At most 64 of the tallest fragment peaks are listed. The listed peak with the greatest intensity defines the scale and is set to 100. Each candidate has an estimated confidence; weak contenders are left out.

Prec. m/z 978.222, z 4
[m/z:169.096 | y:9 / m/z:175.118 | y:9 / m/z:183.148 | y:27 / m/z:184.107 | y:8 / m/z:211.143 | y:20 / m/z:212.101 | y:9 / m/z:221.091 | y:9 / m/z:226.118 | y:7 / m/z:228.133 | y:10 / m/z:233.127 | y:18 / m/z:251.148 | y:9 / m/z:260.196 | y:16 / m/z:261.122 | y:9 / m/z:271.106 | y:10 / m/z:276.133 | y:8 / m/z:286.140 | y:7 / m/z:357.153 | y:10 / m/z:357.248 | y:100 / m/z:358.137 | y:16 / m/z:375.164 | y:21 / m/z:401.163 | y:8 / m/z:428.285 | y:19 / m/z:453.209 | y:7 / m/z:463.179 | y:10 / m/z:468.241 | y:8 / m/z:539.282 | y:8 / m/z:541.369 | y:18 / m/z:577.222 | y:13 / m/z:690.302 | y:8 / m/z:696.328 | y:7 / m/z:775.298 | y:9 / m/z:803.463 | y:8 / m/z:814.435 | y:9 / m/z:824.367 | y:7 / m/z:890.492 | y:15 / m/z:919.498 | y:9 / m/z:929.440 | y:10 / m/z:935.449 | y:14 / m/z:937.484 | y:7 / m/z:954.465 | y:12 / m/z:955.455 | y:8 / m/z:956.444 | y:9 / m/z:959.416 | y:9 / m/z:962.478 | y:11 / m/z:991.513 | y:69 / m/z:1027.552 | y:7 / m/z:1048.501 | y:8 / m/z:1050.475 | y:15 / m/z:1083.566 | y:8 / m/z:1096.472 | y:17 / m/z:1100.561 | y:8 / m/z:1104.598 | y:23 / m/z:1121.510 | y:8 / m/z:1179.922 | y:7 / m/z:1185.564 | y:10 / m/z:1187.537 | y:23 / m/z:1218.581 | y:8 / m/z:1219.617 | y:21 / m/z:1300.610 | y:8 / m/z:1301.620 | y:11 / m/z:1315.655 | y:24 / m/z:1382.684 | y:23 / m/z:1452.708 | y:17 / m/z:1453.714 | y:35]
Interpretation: NPYSDIHKDKLYGDDLLNENLHSSNHSFDLAPIK (confidence 0.90)
Mods: none
Chemical formula: C173H261N47O57
Bond coverage: 15 of 33
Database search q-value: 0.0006
Protein: CBS domain and cyclic nucleotide-regulated nucleotidyltransferase (Fjoh_2480, A5FH19)
Species: Flavobacterium johnsoniae
Observed mass: 3908.859 Da
Peak assignments: 184.11 a2 | 212.10 b2 | 260.20 y2 | 357.15 b3-H2O | 357.25 y3 | 358.14 b3-NH3 | 375.16 b3 | 401.16 internal-GDDL | 428.29 y4 | 453.21 internal-SDIH | 463.18 internal-PYSD | 541.37 y5 | 577.22 b5 | 690.30 b6 | 803.46 y7 | 890.49 y8 | 929.44 b16-NH3²⁺ | 955.46 b8 | 1027.55 y9 | 1218.58 y22²⁺ | 1315.66 y12 | 1452.71 y13

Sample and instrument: Material from Flavobacterium johnsoniae UW101 was analysed. Experimental condition: strain: UW101; material: soluble fraction; extract: SDS-PAGE gel bands, trypsin digest. Protease used: trypsin. Instrument: Orbitrap Fusion Lumos.